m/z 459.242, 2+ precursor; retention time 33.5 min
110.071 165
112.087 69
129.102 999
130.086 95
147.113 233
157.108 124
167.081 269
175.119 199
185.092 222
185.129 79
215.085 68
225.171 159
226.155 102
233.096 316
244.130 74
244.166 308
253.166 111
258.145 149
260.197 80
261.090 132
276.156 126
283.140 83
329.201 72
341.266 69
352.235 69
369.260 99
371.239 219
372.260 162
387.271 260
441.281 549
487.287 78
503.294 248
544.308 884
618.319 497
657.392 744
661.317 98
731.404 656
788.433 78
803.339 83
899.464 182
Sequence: EMLGDKPK [high, 99%]
Elemental formula: C39H68N10O13S
Monoisotopic mass: 916.4688 Da
Explained intensity: 46%
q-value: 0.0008
Specificity: one end was not made by the enzyme
Identified fragments:
110.071 165 ?
112.087 69 ?
129.102 999 y1-H2O+
130.086 95 y1-NH3+
147.113 233 y1+
157.108 124 ?
167.081 269 ?
175.119 199 ?
185.092 222 ?
185.129 79 ?
215.085 68 ?
225.171 159 ?
226.155 102 y2-H2O+
233.096 316 a2+
244.130 74 ?
244.166 308 y2+
253.166 111 ?
258.145 149 ?
260.197 80 ?
261.090 132 b2+
276.156 126 ?
283.140 83 ?
329.201 72 y6++
341.266 69 ?
352.235 69 ?
369.260 99 ?
371.239 219 ?
372.260 162 y3+
387.271 260 ?
441.281 549 ?
487.287 78 y4+
503.294 248 ?
544.308 884 y5+
618.319 497 ?
657.392 744 y6+
661.317 98 ?
731.404 656 ?
788.433 78 y7+
803.339 83 ?
899.464 182 ?

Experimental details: Protease: trypsin. Tandem mass spectra were obtained on Orbitrap Exploris 480.